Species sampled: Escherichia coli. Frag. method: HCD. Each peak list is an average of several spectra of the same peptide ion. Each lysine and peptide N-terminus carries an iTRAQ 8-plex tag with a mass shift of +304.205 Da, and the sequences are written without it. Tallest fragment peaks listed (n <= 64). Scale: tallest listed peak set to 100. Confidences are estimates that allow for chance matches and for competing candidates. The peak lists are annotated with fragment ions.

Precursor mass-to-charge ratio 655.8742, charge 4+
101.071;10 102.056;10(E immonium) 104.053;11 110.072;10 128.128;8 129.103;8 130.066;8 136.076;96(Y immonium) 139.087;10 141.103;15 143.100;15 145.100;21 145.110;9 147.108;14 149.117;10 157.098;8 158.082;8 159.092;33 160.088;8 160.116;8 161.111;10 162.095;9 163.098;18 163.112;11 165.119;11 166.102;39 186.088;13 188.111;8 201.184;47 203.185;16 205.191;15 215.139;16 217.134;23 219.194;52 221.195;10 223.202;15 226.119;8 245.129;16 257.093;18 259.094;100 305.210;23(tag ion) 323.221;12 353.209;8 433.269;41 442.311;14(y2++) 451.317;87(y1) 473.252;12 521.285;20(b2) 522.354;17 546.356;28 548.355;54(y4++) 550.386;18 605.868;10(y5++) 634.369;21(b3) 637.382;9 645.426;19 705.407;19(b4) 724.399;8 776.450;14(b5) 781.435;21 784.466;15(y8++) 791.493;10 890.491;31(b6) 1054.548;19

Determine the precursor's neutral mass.
In daltons, 2619.468, from (m/z − 1.00728) × 4.

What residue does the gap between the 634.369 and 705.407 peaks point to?
The gap is 71.038, which matches alanine (A), residue mass 71.037.

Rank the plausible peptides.
SELAANYPFIDPDKK [high, 99%]

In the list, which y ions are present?
y1, y2, y4, y5 and y8.

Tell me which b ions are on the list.
b2, b3, b4, b5 and b6.

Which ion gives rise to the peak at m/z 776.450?
That peak, m/z 776.450, is b5: the first 5 residues (SELAA), charge 1+.